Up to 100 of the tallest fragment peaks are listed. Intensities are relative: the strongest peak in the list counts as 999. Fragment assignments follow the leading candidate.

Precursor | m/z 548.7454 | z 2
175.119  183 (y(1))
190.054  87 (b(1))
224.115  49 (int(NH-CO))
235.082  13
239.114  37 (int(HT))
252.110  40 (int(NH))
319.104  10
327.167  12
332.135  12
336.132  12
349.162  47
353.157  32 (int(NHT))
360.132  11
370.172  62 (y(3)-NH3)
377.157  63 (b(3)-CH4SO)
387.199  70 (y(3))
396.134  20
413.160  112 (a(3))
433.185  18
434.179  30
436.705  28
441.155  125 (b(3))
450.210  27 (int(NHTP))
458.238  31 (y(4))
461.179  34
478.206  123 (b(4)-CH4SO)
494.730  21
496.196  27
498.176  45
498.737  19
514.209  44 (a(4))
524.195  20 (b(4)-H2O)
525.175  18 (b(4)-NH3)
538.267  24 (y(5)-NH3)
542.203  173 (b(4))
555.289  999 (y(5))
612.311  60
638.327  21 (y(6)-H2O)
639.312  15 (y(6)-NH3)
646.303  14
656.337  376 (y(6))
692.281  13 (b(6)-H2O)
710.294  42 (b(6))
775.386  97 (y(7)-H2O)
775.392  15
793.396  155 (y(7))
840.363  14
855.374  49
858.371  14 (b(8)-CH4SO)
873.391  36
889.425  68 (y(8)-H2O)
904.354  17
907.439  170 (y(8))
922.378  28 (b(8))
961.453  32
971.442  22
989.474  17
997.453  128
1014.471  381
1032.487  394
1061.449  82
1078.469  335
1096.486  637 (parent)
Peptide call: (ac)-M(ox)NHTPAPDR
Chance of being right: 0.99
Error: -0.5 ppm
Cleavages seen: 7 of 8
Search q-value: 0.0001
Order taken from the database: P7-D8

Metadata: The study's record names Spodoptera frugiperda and Trichoplusia ni. Conditions of this sample: strain: High Five; material: cells; extract: tryptic peptides, high pH reversed-phase prefractionated; method: MaxQuant Andromeda peak list, HCD FTMS. Protease for the digest: trypsin. The peak lists were processed by MaxQuant, which moves fragments of known charge to their 1+ m/z.